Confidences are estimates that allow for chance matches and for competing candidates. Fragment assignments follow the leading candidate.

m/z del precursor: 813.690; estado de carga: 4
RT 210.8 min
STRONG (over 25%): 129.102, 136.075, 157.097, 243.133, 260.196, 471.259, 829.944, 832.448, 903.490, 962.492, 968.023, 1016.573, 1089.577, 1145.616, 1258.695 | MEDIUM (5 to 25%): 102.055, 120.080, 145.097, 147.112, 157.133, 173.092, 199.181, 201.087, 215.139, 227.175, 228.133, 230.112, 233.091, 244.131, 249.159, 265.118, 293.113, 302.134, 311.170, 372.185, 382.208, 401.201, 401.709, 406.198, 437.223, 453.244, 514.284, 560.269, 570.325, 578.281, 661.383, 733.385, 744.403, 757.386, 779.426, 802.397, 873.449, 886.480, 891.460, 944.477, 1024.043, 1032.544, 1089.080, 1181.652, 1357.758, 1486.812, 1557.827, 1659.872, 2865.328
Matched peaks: y1 +K = 147.11 | y2 +L = 260.20 | y6 = 661.38 | y8 +GN = 832.45 | y9 +A = 903.49 | y10 +L = 1016.57 | y11 +E = 1145.62 | y12 +L = 1258.70 | y13 +V = 1357.76 | y14 +E = 1486.81 | y15 +A = 1557.83 | y15^2 = 779.43 | y16^2 +T = 829.94 | y17^2 +L = 886.48 | y18^2 +Y = 968.02 | y19^2 +E = 1032.54 | y20^2 +L = 1089.08 | b2 +VG = 157.10 | b3 +A = 228.13 | b6 +TAA = 471.26 | b7 +V = 570.33 | b8 +Y = 733.39 | b10 +SA = 891.46 | b11 +A = 962.49 | y19-NH3^2 = 1024.04 | b4-H2O = 311.17 | b5-H2O = 382.21 | b6-H2O = 453.24 | b9-H2O = 802.40 | b10-H2O = 873.45 | b11-H2O = 944.48 | a2 = 129.10 | AT-CO internal = 145.10 | AT internal = 173.09 | IL-CO internal = 199.18 | AE internal = 201.09 | LT internal = 215.14 | IL internal = 227.18 | GAT internal = 230.11 | LE internal = 243.13 | KD internal = 244.13 | EY-CO internal = 265.12 | EY internal = 293.11 | TAE internal = 302.13 | TAEV internal = 401.20 | LEY internal = 406.20 | Imm-E = 102.06 | Imm-Y = 136.08 | y20^2 13C = 1089.58
Assignment: VGATAAVYSAAILEYLTAEVLELAGNASKDLK
Confidence: 0.99
Modified residues: none | Molecular formula: C146H239N35O48 | Intensity explained: 88% | Cleavages seen: 23 of 31 | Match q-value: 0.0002 | Precursor neutral mass: 3250.731 Da | Order not shown by the fragments: V1-G2, T4-A6, S9-A10, G25-N26, A27-D30

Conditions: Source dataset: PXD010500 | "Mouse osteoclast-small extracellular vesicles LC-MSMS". Taxonomy: Mus musculus. Enzymatic digestion was performed using trypsin. Acquisition instrument: Q Exactive.